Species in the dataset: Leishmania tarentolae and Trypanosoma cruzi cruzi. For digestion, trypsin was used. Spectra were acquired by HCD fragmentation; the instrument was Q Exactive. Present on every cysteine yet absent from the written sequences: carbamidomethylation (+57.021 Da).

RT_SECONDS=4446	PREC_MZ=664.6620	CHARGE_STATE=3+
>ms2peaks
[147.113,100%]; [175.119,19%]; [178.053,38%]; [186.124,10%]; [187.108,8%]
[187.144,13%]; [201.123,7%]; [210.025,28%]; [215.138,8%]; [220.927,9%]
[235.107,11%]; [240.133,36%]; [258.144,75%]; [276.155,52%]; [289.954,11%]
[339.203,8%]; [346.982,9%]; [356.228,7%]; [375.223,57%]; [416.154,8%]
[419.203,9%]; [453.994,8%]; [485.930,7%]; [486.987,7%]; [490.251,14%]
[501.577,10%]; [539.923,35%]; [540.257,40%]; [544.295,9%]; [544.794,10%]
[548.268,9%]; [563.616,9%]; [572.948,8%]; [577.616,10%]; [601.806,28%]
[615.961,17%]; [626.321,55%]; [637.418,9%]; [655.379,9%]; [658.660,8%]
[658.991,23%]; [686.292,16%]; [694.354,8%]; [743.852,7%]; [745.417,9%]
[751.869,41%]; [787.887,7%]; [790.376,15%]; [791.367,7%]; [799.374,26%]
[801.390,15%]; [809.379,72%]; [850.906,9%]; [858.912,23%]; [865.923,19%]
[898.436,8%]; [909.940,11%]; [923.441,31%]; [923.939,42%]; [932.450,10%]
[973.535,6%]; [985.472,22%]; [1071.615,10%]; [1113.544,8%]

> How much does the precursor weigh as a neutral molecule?
1990.964 Da [(m/z − 1.00728) × 3].

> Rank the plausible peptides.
{"DFRKPTRWDYHDVEK": "99%"}

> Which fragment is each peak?
147.11 -> y1, 235.11 -> a2, 258.14 -> y2-H2O, 276.16 -> y2, 375.22 -> y3, 416.15 -> internal DYH, 419.20 -> b3, 490.25 -> y4, 544.30 -> b8++, 544.79 -> b8++ M+1, 601.81 -> b9++, 626.32 -> y14+++, 658.66 -> precursor-H2O+++, 658.99 -> precursor-NH3+++, 751.87 -> b11++, 790.38 -> y6, 809.38 -> b12++, 858.91 -> b13++, 923.44 -> b14++, 923.94 -> b14++ M+1